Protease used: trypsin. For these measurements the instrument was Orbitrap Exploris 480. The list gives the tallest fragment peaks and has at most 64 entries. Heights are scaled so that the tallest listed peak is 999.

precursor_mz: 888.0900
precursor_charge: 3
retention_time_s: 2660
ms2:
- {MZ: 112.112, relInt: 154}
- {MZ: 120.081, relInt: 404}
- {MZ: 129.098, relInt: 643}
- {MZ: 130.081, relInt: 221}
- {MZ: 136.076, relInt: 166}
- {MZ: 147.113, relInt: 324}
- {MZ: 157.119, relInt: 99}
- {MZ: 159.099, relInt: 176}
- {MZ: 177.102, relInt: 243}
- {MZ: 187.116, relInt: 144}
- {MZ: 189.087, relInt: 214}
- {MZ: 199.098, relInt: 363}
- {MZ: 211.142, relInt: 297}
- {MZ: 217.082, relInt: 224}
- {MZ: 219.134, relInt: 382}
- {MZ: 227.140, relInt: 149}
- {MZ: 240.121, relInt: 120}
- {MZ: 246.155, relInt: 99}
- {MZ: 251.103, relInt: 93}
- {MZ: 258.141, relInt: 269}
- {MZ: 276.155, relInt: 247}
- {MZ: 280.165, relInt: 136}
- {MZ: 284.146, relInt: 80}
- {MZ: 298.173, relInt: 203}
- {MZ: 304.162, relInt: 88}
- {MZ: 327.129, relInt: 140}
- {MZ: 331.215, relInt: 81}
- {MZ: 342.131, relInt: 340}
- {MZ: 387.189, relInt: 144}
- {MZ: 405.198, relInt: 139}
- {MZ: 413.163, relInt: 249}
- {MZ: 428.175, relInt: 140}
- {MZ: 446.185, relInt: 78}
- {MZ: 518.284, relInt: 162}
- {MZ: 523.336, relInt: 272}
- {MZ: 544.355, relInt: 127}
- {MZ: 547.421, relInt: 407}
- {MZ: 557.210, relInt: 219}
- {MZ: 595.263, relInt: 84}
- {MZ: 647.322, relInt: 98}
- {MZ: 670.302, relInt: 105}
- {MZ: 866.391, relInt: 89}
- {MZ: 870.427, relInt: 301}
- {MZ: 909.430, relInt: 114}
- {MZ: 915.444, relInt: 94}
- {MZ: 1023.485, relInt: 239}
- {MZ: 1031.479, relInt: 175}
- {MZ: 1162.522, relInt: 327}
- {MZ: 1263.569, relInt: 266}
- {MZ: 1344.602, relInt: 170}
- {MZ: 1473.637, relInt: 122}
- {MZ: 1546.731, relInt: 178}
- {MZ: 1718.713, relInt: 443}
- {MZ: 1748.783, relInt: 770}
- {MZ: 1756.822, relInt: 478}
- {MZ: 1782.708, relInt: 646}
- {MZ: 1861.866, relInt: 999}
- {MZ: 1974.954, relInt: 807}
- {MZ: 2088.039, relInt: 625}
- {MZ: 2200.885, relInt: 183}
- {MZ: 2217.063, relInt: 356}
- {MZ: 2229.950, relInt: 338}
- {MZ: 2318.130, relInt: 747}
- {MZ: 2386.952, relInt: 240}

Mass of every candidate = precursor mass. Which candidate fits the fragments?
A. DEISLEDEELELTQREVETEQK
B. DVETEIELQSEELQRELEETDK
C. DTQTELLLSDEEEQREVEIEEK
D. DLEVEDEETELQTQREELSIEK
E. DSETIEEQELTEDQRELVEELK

Answer: C

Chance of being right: 0.99
Peak labels: 147.113 is y1+; 189.087 is a2+; 217.082 is b2+; 276.155 is y2+; 327.129 is b3-H2O+; 387.189 is y3-H2O+; 405.198 is y3+; 428.175 is b4-H2O+; 446.185 is b4+; 518.284 is y4+; 647.322 is y5+; 670.302 is b6-H2O+; 866.391 is y14-NH3++; 1546.731 is y12+; 1748.783 is y14+; 1861.866 is y15+; 1974.954 is y16+; 2088.039 is y17+; 2217.063 is y18+; 2318.130 is y19+